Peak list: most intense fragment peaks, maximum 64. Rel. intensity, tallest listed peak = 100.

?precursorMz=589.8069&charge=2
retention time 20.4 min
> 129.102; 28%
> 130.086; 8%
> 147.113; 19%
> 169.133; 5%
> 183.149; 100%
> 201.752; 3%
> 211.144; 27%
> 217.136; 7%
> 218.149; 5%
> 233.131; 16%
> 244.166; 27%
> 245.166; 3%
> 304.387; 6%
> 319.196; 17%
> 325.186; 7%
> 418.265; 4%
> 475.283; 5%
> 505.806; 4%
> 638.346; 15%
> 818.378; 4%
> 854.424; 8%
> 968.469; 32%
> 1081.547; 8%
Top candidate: PLNSEYGVTAK
Assignment confidence: confident
Chemical formula: C52H83N13O18
Monoisotopic mass: 1177.5979 Da
Precursor error: +1.1 ppm
Share of listed intensity explained: 79%
Measured neutral mass: 1177.599 Da
Annotation: y1-H2O (129.102), y1-NH3 (130.086), y1 (147.113), a2 (183.149), b2 (211.144), y2 (218.149), y3 (319.196), b3 (325.186), y4 (418.265), y5 (475.283), y6 (638.346), y8 (854.424), y9 (968.469), y10 (1081.547)

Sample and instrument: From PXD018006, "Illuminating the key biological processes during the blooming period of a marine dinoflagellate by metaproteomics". Origin (species): Prorocentrum donghaiense. Sample conditions: material: cells (field phytoplankton); setting: coastal sea, dinoflagellate bloom area; extract: tryptic peptides, high-pH reversed-phase fraction. Cleaved with trypsin. Run on Q Exactive HF, fragmented with HCD.